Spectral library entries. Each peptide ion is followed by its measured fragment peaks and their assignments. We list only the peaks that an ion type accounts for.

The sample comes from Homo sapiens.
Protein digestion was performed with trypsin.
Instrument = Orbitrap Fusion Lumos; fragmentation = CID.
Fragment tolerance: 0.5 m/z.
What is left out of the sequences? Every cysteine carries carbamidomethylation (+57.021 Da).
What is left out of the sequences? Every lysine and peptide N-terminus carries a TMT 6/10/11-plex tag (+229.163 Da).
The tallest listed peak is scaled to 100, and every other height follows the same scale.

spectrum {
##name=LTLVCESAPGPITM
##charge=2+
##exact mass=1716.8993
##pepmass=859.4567
mass | rel. int. | annotation
--- | --- | ---
461.24 | 2 | y4
615.31 | 78 | y6
616.27 | 9 | y6 isotope
656.42 | 3 | b4
686.23 | 3 | y7
734.46 | 9 | b12(2+)
945.59 | 2 | b6
1032.55 | 4 | b7
1103.75 | 100 | b8
1467.80 | 2 | b12
}
Posterior probability: 0.99